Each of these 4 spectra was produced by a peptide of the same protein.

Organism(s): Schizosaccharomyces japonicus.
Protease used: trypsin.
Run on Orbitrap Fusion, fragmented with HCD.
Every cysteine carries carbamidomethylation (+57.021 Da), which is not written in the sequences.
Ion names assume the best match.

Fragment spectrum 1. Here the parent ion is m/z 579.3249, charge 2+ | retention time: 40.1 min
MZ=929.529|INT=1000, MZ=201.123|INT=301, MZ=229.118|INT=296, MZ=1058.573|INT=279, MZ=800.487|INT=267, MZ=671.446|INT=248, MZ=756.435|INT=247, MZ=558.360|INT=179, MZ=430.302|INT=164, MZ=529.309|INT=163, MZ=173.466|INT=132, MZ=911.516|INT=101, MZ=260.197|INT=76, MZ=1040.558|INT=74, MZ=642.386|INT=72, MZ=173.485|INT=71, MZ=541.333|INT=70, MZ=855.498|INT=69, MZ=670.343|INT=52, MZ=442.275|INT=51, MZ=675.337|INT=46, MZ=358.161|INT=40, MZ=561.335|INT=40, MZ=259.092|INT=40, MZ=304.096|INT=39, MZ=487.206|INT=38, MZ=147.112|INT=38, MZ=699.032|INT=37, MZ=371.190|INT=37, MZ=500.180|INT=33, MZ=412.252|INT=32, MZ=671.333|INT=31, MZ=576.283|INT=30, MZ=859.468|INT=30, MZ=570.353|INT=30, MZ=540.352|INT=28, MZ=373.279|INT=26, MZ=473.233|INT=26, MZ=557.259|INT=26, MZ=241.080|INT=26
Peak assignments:
  147.112 y1
  260.197 y2
  373.279 y3
  430.302 y4
  558.360 y5
  671.446 y6
  800.487 y7
  929.529 y8
  1058.573 y9
  229.118 b2
  358.161 b3
  487.206 b4
  541.333 y5-NH3
  911.516 y8-H2O
  1040.558 y9-H2O
  201.123 a2
  241.080 int. EE-H2O
  259.092 int. EE
  371.190 int. EIQ
  412.252 int. IQGL
Peptide: VEEEIQGLLK
Reliability: firm
Alternatives: nothing close

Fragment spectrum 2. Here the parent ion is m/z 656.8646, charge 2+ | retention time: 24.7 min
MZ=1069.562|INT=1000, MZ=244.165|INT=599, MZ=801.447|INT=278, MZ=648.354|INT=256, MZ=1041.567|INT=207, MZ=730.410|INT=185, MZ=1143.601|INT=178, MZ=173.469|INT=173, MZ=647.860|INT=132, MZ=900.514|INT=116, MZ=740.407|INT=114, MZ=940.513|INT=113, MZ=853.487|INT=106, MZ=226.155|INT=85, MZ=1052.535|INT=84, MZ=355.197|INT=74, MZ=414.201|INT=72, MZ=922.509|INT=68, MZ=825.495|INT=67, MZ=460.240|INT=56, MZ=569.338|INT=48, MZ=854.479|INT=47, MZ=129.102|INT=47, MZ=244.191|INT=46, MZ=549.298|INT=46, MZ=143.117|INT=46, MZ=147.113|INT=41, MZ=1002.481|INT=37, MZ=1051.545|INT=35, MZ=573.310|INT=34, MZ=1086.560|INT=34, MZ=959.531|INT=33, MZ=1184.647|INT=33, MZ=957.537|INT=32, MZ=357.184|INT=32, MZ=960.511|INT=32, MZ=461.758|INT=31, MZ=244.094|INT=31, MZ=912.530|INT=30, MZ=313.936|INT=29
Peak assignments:
  147.113 y1
  244.165 y2
  460.240 y4
  357.184 b3
  569.338 b5
  740.407 b7
  853.487 b8
  940.513 b9
  1069.562 b10
  129.102 y1-H2O
  226.155 y2-H2O
  355.197 y3-H2O
  922.509 b9-H2O
  461.758 b9-H2O++
  1051.545 b10-H2O
  1052.535 b10-NH3
  825.495 a8
  912.530 a9
  1041.567 a10
  647.860 prec-H2O++
  648.354 prec-NH3++
Peptide: RAEIVNGLSEPK
Reliability: firm
Alternatives: nothing close
Likely co-fragmented peptide: AVGGEVAGGSTLAPK/2 at m/z 657.36, with y8 730.410, y9 801.447, y10 900.514, y13 1143.601

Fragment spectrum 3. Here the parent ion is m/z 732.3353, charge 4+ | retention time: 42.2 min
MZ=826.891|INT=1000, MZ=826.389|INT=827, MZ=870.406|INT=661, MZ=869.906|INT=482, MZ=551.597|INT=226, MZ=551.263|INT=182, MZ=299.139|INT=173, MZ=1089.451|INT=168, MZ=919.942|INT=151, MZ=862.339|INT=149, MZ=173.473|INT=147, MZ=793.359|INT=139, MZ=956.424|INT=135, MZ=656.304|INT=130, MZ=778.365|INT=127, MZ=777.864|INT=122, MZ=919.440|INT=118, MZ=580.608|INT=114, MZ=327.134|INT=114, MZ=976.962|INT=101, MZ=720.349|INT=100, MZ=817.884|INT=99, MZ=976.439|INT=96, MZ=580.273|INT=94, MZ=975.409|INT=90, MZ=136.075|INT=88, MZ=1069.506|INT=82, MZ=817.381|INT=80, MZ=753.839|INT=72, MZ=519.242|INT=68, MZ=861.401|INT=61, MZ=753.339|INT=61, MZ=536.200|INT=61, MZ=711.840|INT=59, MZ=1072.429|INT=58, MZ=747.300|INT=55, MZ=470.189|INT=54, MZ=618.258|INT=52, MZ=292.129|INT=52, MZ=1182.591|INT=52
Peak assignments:
  519.242 y5
  656.304 y6
  793.359 y7
  956.424 y8
  1069.506 y9
  1182.591 y10
  720.349 y12++
  777.864 y13++
  826.389 y14++
  551.263 y14+++
  869.906 y15++
  580.273 y15+++
  919.440 y16++
  327.134 b2
  618.258 b4
  747.300 b5
  975.409 b7
  1089.451 b8
  711.840 y12-NH3++
  817.381 y14-H2O++
  817.884 y14-NH3++
  861.401 y15-NH3++
  1072.429 b8-NH3
  299.139 a2
  292.129 int. YQ
  470.189 int. PDQE
  536.200 int. YQED
  136.075 Y immonium
  551.597 y14+++ isotope
  580.608 y15+++ isotope
  778.365 y13++ isotope
  826.891 y14++ isotope
  870.406 y15++ isotope
  919.942 y16++ isotope
Peptide: YYYQEDLNVSPDQELLYHHAEGDK
Reliability: firm
Alternatives: nothing close

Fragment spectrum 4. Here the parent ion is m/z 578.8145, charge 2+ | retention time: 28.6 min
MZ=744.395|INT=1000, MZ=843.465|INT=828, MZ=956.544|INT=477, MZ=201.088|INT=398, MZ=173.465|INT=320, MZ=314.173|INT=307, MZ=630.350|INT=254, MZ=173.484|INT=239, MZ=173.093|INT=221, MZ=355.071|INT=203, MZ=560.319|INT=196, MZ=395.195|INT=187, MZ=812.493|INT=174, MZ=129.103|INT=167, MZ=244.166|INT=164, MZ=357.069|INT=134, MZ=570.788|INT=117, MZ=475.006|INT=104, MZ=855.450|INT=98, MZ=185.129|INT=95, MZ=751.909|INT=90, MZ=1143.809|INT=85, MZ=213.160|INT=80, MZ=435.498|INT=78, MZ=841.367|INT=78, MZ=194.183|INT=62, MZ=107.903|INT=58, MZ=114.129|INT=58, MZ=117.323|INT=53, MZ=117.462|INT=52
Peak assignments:
  244.166 y2
  630.350 y6
  744.395 y7
  843.465 y8
  956.544 y9
  201.088 b2
  314.173 b3
  129.103 y1-H2O
  173.093 a2
  213.160 int. IV
Peptide: AEIVNGLSEPK
Reliability: firm
Alternatives: nothing close

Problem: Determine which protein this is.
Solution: Nucleosome assembly protein Nap2 (nap2, B6JX16).

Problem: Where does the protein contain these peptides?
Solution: VEEEIQGLLK (51-60), RAEIVNGLSEPK (134-145), AEIVNGLSEPK (135-145), YYYQEDLNVSPDQELLYHHAEGDK (231-254).

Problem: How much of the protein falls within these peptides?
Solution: The covered part amounts to 46 of 379 residues (12%).